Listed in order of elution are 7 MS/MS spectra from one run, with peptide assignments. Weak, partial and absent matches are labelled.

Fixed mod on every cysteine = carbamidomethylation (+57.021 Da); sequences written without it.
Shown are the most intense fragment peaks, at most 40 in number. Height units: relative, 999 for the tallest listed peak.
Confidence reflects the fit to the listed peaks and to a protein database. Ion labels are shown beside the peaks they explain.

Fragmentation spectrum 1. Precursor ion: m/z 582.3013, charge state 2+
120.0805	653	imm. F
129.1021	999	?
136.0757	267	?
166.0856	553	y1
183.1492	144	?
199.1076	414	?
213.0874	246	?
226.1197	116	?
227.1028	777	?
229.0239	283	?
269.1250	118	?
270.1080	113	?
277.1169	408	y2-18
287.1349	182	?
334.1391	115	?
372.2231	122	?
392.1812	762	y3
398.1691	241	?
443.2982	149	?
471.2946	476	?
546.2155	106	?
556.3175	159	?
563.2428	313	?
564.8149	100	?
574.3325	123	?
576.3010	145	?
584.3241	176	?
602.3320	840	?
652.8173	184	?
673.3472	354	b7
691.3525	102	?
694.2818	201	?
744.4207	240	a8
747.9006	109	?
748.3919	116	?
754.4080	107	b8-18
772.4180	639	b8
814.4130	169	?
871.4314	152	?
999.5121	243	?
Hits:
1. KVESTGAVPEF | 0.90
Intensity explained: 32%; Bond coverage: 3 of 10; Order not shown by the fragments: K1-A7, P9-E10
Likely interfering peptide: KATAVMPDGQF, charge 2, m/z 582.79; its peaks: b4 (372.2231), b5 (471.2946), y5 (563.2428), b6 (602.3320), y6 (694.2818), b8 (814.4130), b9 (871.4314)

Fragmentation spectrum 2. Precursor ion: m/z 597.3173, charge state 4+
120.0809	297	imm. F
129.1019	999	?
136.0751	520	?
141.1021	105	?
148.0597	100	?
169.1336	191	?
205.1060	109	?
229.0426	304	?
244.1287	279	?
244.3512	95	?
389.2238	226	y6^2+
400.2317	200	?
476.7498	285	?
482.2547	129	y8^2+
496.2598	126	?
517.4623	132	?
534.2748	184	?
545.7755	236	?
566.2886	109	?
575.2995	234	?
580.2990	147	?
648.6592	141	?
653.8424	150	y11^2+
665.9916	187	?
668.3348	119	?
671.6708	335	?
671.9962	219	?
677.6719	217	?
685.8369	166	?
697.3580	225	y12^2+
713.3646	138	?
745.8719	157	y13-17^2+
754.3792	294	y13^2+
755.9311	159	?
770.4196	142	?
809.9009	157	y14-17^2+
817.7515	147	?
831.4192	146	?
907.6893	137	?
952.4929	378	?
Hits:
1. KLHLGTTQNSLTEADFRELGR | 0.90
Intensity explained: 19%; Bond coverage: 5 of 20; Order not shown by the fragments: K1-Q8, L11-E13, A14-D15, F16-R21

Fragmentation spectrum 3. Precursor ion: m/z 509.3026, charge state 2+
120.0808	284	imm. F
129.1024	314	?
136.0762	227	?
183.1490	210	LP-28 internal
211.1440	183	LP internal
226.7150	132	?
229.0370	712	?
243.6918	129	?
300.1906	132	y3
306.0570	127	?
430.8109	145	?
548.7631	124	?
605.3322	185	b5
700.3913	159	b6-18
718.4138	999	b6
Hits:
1. KLFSELPLA | 0.80

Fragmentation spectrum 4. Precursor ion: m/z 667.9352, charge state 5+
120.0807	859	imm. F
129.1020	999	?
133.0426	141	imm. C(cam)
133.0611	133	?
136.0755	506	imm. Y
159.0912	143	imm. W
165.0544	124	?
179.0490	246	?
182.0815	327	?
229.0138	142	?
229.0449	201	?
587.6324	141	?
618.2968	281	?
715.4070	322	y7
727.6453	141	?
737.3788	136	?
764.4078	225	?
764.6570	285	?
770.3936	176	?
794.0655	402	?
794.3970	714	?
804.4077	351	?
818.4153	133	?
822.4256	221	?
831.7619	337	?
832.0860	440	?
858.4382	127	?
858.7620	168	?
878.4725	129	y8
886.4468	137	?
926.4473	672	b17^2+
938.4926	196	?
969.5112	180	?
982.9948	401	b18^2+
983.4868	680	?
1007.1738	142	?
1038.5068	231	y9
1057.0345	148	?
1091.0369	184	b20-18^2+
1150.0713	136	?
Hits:
1. KRLAGGDWFTSRTSACGLFSVCYPRVSSAV | 0.60

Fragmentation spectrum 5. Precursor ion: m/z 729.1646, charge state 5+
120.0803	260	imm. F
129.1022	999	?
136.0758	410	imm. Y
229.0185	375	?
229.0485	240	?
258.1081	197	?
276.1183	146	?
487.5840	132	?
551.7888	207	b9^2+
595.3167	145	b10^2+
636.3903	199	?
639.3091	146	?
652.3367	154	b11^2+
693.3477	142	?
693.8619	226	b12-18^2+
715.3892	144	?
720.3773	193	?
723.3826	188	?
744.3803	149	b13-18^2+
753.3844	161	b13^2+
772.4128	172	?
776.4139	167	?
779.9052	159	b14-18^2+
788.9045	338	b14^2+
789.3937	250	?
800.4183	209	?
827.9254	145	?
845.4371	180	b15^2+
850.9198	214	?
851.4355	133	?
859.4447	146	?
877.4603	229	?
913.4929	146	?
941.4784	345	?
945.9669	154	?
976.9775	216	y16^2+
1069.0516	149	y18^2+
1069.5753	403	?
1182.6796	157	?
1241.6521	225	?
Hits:
1. KVQRAVCM[+15.9949]LSNTTAIAEAWARLDHKFDLM[+15.9949]YA | 0.60

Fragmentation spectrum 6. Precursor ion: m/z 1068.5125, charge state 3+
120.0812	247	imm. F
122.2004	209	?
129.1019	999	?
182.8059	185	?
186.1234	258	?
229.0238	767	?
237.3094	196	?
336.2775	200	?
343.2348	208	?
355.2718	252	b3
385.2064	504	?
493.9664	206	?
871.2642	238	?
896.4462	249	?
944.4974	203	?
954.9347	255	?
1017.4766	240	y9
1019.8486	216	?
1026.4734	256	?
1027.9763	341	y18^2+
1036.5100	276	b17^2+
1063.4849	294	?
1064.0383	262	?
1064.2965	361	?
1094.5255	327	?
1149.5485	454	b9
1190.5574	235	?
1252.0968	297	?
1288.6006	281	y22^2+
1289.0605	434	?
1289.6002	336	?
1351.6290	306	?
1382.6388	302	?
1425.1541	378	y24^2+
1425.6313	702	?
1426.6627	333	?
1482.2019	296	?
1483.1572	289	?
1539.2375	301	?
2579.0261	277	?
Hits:
1. KLISWYDNEFGYSNRVVDLMAHMASKE | 0.60

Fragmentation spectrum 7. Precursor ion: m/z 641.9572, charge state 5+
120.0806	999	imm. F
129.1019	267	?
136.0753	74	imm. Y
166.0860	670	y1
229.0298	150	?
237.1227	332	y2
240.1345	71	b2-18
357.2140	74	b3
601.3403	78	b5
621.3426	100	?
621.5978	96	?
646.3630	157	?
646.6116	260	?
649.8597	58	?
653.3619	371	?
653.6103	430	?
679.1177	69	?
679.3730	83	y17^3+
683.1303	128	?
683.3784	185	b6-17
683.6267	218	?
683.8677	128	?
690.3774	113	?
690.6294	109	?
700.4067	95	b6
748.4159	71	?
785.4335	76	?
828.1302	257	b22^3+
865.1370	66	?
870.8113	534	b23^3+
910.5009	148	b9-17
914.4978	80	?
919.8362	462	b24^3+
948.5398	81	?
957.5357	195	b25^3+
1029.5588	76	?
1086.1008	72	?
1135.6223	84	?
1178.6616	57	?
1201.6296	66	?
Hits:
1. KEVMLVGIGDKIRGILYRTHSDQFLVAF | 0.90
Intensity explained: 56%; Bond coverage: 10 of 27; Order not shown by the fragments: K1-V3, M4-L5, G7-K11, I12-D22

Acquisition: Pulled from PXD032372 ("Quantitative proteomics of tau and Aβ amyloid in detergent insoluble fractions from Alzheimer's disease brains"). The sample is from Homo sapiens. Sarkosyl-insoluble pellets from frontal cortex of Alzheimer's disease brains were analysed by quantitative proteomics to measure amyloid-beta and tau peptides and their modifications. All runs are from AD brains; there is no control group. Conditions of this sample: material: frontal cortex; clinical group: Alzheimer's disease. The digest was prepared with Lys-N. Acquisition: HCD on Orbitrap Eclipse.